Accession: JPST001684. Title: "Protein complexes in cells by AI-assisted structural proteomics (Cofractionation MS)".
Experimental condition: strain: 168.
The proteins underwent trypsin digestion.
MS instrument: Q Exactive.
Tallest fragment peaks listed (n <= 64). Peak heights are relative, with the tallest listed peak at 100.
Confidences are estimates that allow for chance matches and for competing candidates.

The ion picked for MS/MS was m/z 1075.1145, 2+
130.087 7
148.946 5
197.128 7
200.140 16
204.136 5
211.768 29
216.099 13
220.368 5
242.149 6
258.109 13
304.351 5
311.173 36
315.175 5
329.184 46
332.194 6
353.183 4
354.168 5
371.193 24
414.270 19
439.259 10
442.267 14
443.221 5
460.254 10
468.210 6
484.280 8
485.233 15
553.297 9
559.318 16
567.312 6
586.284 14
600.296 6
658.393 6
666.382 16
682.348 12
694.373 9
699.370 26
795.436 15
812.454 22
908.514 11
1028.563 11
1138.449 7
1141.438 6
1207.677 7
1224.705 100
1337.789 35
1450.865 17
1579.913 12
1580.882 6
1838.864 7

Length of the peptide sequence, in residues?
19 residues in total.

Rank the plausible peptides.
1. ITNIQEILPVLEQVVQQGK, confident, 99%

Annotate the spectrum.
y1-NH3 at 130.087, b2-H2O at 197.128, y2 at 204.136, internal TN at 216.099, internal IQ at 242.149, internal QE at 258.109, b3-H2O at 311.173, b3 at 329.184, y3 at 332.194, internal IQE-H2O at 353.183, internal IQE at 371.193, a4 at 414.270, internal PVLE at 439.259, b4 at 442.267, y4-NH3 at 443.221, y4 at 460.254, internal IQEI at 484.280, b5-NH3 at 553.297, y5 at 559.318, internal PVLEQ at 567.312, y6 at 658.393, internal PVLEQV at 666.382, b6-NH3 at 682.348, b6 at 699.370, b7-NH3 at 795.436, b7 at 812.454, b8-NH3 at 908.514, y9 at 1028.563, y11-NH3 at 1207.677, y11 at 1224.705, y12 at 1337.789, y13 at 1450.865, y14 at 1579.913

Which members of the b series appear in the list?
b3, b4, b6 and b7.